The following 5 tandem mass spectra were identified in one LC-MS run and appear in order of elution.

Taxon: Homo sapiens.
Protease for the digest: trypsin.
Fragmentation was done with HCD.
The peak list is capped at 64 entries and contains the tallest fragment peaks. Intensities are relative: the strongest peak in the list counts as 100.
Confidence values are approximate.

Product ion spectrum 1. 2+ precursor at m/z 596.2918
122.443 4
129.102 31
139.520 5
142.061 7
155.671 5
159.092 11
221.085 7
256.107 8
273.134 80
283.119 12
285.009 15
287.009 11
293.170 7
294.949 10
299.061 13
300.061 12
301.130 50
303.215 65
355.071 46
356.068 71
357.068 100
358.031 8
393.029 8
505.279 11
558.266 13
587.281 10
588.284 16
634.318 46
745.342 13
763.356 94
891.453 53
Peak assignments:
  129.102 y1-H2O
  159.092 Imm-W
  273.134 a2
  283.119 b2-H2O
  301.130 b2
  303.215 y2
  505.279 y4
  558.266 b4
  587.281 precursor-H2O(2+)
  634.318 y5
  745.342 y6-H2O
  763.356 y6
  891.453 y7
Candidate: NWKEESDRK (0.99)

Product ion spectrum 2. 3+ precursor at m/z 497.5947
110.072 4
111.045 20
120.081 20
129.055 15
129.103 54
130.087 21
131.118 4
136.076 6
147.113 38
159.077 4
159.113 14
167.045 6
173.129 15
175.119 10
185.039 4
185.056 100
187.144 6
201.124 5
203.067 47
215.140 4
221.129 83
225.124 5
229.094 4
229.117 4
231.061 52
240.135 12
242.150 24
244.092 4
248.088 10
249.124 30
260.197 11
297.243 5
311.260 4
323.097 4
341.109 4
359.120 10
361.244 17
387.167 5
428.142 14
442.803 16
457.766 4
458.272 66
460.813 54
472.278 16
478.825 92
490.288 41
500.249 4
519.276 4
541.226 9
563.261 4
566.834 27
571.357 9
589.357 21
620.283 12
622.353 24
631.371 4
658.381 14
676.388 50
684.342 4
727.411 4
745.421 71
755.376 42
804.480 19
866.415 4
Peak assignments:
  129.103 y1-H2O
  130.087 y1-NH3
  147.113 y1
  203.067 a2
  231.061 b2
  260.197 y2
  341.109 b3-H2O
  359.120 b3
  361.244 y3
  428.142 b4-H2O
  457.766 y8-H2O(2+)
  472.278 y4-H2O
  490.288 y4
  541.226 b5-H2O
  566.834 y10(2+)
  589.357 y5
  622.353 y11-NH3(2+)
  658.381 y6-H2O
  676.388 y6
  804.480 y7
Candidate: DDQSIQKSVETIK (0.99)

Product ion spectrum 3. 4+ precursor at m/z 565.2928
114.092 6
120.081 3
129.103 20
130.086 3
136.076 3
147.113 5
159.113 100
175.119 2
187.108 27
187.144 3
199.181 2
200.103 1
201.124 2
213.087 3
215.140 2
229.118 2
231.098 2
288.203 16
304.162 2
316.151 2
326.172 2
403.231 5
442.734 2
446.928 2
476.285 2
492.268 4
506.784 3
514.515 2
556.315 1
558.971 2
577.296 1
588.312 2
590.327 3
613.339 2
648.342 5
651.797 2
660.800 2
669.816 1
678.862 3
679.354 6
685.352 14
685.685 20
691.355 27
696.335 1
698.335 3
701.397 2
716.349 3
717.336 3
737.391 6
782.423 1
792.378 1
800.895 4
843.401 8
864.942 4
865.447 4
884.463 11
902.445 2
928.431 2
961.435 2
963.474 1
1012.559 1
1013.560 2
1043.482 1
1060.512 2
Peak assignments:
  120.081 Imm-F
  129.103 y1-H2O
  130.086 y1-NH3
  147.113 y1
  159.113 a2
  187.108 b2
  187.144 TI-CO internal
  201.124 VE-CO internal
  213.087 ET-H2O internal
  215.140 TI internal
  229.118 VE internal
  231.098 ET internal
  316.151 b3
  442.734 y7(2+)
  476.285 y4
  506.784 y8(2+)
  556.315 y9(2+)
  590.327 y5
  613.339 y10(2+)
  648.342 y16(3+)
  678.862 y11(2+)
  691.355 y17(3+)
  737.391 y6
  792.378 y13-NH3(2+)
  800.895 y13(2+)
  864.942 y14(2+)
  865.447 y14(2+) iso1
  884.463 y7
  902.445 b8
  1012.559 y8
Candidate: SVETIKEDMNVKFFNSNKK (0.99)

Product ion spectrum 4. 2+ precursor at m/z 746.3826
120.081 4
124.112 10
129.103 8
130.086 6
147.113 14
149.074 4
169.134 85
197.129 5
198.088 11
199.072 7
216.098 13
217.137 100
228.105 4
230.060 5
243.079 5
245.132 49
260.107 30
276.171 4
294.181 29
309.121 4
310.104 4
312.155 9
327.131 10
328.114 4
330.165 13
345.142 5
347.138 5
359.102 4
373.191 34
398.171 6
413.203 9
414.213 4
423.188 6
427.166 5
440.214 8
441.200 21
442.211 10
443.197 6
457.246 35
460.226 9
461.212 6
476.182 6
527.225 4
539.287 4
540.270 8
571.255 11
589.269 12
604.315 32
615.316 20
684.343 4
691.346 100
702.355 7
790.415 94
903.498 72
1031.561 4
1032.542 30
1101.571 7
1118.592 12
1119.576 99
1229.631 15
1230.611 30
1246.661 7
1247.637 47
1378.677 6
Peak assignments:
  120.081 Imm-F
  129.103 y1-H2O
  130.086 y1-NH3
  147.113 y1
  198.088 QS-H2O internal
  216.098 QS internal
  217.137 a2
  245.132 b2
  260.107 MQ internal
  276.171 y2-H2O
  294.181 y2
  312.155 SQ(+0.98)I-H2O internal
  327.131 QSQ(+0.98)-H2O internal
  330.165 SQ(+0.98)I internal
  345.142 QSQ(+0.98) internal
  347.138 MQS internal
  373.191 b3
  398.171 SFY internal
  440.214 y3-NH3
  442.211 b4-H2O
  443.197 b4-NH3
  457.246 y3
  460.226 b4
  476.182 MQSQ(+0.98) internal
  571.255 b5-H2O
  589.269 b5
  604.315 y4
  615.316 y10-H2O(2+)
  684.343 b6-H2O
  691.346 y5
  702.355 b6
  790.415 y6
  903.498 y7
  1032.542 y8
  1101.571 y9-H2O
  1119.576 y9
  1229.631 y10-H2O
  1230.611 y10-NH3
  1247.637 y10
  1378.677 y11
Candidate: IMQSQ(+0.98)IVSFYFK (0.99)

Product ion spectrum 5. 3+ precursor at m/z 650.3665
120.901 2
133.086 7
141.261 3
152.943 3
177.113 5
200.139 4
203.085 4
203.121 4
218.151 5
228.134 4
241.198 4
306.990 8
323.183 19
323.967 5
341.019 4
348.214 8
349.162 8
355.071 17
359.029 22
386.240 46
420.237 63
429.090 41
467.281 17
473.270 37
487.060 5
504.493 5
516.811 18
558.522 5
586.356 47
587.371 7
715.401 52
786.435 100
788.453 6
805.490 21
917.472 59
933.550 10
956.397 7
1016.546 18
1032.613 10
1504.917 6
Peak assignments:
  200.139 b2
  203.085 MA internal
  218.151 y2
  228.134 y5-H2O(2+)
  386.240 y4
  467.281 b8(2+)
  473.270 y5
  516.811 b9(2+)
  586.356 y6
  715.401 y7
  786.435 y8
  788.453 b7-NH3
  805.490 b7
  917.472 y9
  933.550 b8
  1016.546 y10
  1032.613 b9
Candidate: KAIHELIQVMAELSPAAK (0.99)